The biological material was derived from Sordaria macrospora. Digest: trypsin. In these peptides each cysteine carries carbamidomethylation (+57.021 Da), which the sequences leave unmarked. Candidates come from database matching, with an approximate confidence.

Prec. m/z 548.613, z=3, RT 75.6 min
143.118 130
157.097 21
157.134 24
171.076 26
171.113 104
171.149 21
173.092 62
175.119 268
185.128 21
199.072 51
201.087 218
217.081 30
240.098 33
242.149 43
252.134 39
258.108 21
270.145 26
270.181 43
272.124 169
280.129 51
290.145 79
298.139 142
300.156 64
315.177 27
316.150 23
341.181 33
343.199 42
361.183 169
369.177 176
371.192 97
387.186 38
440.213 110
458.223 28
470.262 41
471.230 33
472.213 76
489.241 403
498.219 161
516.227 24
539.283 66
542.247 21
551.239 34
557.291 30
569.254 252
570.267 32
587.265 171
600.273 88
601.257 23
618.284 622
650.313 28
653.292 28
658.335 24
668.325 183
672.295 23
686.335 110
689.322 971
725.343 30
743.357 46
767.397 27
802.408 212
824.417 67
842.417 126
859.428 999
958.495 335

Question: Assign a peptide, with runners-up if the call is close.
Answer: ESVAEAVVGLAEQADR
Confidence: near certain

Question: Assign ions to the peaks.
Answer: internal VA-CO at 143.118, internal VG at 157.097, internal LA-CO at 157.134, internal VA at 171.113, internal AE-CO at 173.092, y1 at 175.119, internal LA at 185.128, b2-H2O at 199.072, internal AE at 201.087, b2 at 217.081, internal EQ-H2O at 240.098, internal GLA at 242.149, internal EQ at 258.108, internal AVV at 270.181, internal AEA at 272.124, y2 at 290.145, b3-H2O at 298.139, internal VAE at 300.156, b3 at 316.150, y3 at 361.183, b4-H2O at 369.177, internal VAEA at 371.192, b4 at 387.186, y4-H2O at 471.230, y4-NH3 at 472.213, y4 at 489.241, b5-H2O at 498.219, b5 at 516.227, b6-H2O at 569.254, b6 at 587.265, y5-H2O at 600.273, y5-NH3 at 601.257, y5 at 618.284, b7-H2O at 668.325, y6-NH3 at 672.295, b7 at 686.335, y6 at 689.322, b8-H2O at 767.397, y7 at 802.408, b9-H2O at 824.417, b9 at 842.417, y8 at 859.428, y9 at 958.495

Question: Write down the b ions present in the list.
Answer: b2, b3, b4, b5, b6, b7 and b9.

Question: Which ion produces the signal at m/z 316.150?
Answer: The annotation at m/z 316.150 is b3, which stands for the first 3 residues (ESV), charge 1+.

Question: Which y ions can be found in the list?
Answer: y1, y2, y3, y4, y5, y6, y7, y8 and y9.

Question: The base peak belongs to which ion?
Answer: Peak m/z 859.428 -> y8: the last 8 residues (GLAEQADR), charge 1+.